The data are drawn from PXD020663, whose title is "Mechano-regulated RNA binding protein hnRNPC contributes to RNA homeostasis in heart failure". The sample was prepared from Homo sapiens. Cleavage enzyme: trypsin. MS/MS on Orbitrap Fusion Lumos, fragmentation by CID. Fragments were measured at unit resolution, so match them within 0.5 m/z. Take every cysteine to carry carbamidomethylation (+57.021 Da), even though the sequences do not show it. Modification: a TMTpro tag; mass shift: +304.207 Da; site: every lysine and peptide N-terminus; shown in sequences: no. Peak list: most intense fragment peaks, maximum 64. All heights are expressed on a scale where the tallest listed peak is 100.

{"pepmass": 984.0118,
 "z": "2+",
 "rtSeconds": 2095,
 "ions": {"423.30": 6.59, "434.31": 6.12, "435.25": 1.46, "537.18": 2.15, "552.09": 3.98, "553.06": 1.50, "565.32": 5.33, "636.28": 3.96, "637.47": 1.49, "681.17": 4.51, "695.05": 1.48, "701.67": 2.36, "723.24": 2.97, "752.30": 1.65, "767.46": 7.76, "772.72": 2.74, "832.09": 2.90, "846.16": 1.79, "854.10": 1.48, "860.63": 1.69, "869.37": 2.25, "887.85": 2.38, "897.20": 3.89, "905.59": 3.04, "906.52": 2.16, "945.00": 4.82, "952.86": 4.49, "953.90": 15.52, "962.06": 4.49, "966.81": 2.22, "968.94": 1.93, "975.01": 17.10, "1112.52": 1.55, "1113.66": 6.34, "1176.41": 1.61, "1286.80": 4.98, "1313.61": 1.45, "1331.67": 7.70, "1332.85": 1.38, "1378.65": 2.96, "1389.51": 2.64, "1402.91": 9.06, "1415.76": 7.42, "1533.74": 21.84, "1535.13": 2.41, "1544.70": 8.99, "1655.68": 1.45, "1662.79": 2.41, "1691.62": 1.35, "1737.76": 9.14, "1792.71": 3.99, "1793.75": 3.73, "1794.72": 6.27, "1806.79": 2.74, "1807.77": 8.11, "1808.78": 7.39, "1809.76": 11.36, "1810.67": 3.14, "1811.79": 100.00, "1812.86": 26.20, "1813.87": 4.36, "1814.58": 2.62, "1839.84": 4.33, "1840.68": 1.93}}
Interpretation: EMASMKEEFTR
Assignment confidence: firm, 99%
Modified residues: only the fixed ones | Molecular formula: C72[13C]14H141N17[15N]4O26S2 | Mass error: -3.0 ppm | Bonds covered: 8 of 10 | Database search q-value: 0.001 | Source protein: Myosin-7 (MYH7, P12883) | Position in protein: 848-858 | Species: Homo sapiens | Precursor neutral mass: 1966.009 Da
Peaks accounted for:
- y3, 423.30
- b1, 434.31
- b1 13C, 435.25
- a2, 537.18
- b2, 565.32
- b3, 636.28
- b3 13C, 637.47
- b4, 723.24
- y10^2, 767.46
- prec-18^2, 975.01
- y6, 1113.66
- b6, 1286.80
- y8, 1331.67
- y8 13C, 1332.85
- y9, 1402.91
- b7, 1415.76
- y10, 1533.74
- b8, 1544.70